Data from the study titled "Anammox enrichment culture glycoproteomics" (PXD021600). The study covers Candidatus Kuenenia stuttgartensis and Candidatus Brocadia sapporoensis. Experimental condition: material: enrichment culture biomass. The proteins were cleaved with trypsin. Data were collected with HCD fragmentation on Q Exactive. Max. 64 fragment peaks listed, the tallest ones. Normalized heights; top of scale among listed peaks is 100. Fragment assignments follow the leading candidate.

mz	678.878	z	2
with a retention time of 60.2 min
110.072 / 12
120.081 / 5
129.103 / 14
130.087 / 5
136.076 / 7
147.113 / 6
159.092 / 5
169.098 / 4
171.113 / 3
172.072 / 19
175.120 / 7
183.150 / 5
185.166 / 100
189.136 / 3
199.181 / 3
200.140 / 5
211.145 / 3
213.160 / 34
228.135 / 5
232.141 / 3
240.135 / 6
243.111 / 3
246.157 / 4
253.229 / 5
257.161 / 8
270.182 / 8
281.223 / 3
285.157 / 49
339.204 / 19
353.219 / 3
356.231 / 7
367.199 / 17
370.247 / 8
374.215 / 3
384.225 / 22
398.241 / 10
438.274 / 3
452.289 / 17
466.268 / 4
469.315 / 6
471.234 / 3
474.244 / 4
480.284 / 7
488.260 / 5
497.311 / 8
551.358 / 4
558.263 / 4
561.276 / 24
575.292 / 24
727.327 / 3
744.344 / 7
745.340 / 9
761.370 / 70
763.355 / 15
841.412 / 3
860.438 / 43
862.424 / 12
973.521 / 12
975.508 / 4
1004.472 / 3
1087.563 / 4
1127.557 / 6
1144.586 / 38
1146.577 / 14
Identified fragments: y1 +R[Methyl] (189.136) | y2 +G (246.157) | y3 +Q (374.215) | y4 +N (488.260) | y5 +S (575.292) | y6 +W (761.370) | y7 +V (860.438) | y8 +L (973.521) | y9 +N (1087.563) | y10 +G (1144.586) | b2 +VI (213.160) | b3 +G (270.182) | b4 +N (384.225) | b5 +L (497.311) | y4-NH3 (471.234) | y5-NH3 (558.263) | y6-NH3 (744.344) | y10-NH3 (1127.557) | b4-NH3 (367.199) | b5-NH3 (480.284) | a2 (185.166) | a4 (356.231) | a5 (469.315) | int IG (171.113) | int GN (172.072) | int NL-CO (200.140) | int NL (228.135) | int NQ (243.111) | int IGN (285.157) | int IGNL (398.241) | W immonium (159.092)
Proposed sequence: VIGNLVWSNQGR[Methyl] (prob. 85%)
Mods: methylation on R12
Monoisotopic mass: 1355.7310 Da
Intensity explained: 69%
Stretches of unproven order: V1-I2